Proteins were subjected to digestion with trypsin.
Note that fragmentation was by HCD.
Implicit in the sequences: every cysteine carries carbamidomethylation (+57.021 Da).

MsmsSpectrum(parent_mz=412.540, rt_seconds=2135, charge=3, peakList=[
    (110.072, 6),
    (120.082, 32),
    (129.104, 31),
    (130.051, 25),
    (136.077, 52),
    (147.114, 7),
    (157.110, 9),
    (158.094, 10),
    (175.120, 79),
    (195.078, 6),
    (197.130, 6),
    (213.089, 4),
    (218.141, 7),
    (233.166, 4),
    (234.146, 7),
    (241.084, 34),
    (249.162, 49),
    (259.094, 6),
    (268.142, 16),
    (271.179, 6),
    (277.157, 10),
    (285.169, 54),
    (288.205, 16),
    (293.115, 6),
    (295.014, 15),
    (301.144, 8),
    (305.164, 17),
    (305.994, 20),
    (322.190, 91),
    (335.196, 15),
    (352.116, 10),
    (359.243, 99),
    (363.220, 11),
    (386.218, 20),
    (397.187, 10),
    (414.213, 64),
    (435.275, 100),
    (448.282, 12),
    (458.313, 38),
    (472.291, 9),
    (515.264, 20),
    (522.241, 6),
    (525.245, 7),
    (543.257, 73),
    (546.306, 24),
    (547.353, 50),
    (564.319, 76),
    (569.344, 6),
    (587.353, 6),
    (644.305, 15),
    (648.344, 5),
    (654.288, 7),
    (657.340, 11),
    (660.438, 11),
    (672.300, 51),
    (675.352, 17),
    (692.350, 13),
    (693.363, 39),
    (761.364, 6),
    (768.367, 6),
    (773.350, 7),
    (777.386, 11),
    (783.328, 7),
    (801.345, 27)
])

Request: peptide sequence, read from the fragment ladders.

Taking the precursor at m/z 412.540 with its charge of 3+, we get a neutral mass of 1234.598 Da.

y series, read from the C-terminus, starting from water plus a proton (19.018):
y1 175.120: +156.102 = R
y2 322.190: +147.070 = F
y3 435.275: +113.085 = L/I
y4 564.319: +129.044 = E
y5 693.363: +129.044 = E
From the last y ion up to MH+: 542.24 = a gap, not read here

Series: b; read from: N-terminus; start: a proton (1.007):
b2 285.169: +284.162 = a gap that fits Q + R (order open)
b3 414.213: +129.044 = E
b4 543.257: +129.044 = E
b5 672.300: +129.043 = E
b6 801.345: +129.045 = E
Between the last b ion and the whole peptide (MH+ - H2O): 416.25 = a gap, not read here

These steps get as far as <gap 284.162>EEEELFR, leaving the gaps open. L = Leu or Ile.

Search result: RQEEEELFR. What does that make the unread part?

284.162: RQ, 284.160 by calculation
Total: 1234.594 Da calculated, 1234.598 Da from the precursor.

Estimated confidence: 90%
Assignments:
- 120.082: imm. F
- 157.110: y1-H2O
- 158.094: y1-NH3
- 175.120: y1
- 218.141: y3++
- 241.084: internal-EE-H2O
- 259.094: internal-EE
- 268.142: b2-NH3
- 285.169: b2
- 305.164: y2-NH3
- 322.190: y2
- 386.218: a3
- 397.187: b3-NH3
- 414.213: b3
- 435.275: y3
- 515.264: a4
- 525.245: b4-H2O
- 543.257: b4
- 546.306: y4-H2O
- 564.319: y4
- 644.305: a5
- 654.288: b5-H2O
- 672.300: b5
- 675.352: y5-H2O
- 693.363: y5
- 773.350: a6
- 783.328: b6-H2O
- 801.345: b6